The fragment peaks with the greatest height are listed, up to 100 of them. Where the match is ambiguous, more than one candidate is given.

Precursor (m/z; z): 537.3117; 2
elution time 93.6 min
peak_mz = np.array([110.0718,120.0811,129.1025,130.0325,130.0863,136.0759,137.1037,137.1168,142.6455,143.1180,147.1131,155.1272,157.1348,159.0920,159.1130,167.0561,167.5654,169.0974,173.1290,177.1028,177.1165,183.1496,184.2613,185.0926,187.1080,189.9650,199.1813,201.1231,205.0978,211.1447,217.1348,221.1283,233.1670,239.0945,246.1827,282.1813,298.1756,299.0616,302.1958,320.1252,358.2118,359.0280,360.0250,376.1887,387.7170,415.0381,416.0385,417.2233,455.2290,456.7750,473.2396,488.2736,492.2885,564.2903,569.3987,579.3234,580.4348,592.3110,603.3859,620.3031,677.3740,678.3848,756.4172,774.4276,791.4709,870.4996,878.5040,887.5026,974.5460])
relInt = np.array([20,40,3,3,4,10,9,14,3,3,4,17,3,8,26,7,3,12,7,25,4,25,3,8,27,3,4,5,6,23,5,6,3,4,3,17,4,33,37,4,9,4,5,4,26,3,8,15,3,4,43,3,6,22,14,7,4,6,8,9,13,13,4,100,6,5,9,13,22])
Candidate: VSLPLFDFK[Label:13C(6)15N(2)]
Est. probability: 99%
Backbone bonds with an ion: 8 of 8; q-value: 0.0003; Taxon: Homo sapiens; Order not shown by the fragments: none
Assigned peaks: 774.4276 (y6) | 473.2396 (internal-PLFD) | 120.0811 (F immonium) | 302.1958 (y2) | 187.1080 (b2) | 387.7170 (y6^2) | 159.1130 (a2) | 183.1496 (internal-LP-CO) | 211.1447 (internal-LP) | 974.5460 (y8) | 564.2903 (y4) | 155.1272 (y1) | 282.1813 (b3-H2O) | 417.2233 (y3) | 137.1168 (y1-H2O) | 887.5026 (y7) | 677.3740 (y5) | 169.0974 (b2-H2O) | 358.2118 (internal-PLF) | 173.1290 (internal-SL-CO) | 201.1231 (internal-SL) | 298.1756 (internal-SLP) | 756.4172 (y6-H2O) | 376.1887 (internal-LFD)

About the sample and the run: This one is from Homo sapiens. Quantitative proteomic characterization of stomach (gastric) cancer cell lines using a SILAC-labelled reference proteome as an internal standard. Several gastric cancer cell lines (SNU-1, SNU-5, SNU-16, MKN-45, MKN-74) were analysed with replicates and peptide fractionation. The sample: strain: SNU-1; material: cells; health: stomach cancer; fraction: fraction 7. The enzyme used for digestion was trypsin. Fragmentation: HCD; instrument: Q Exactive.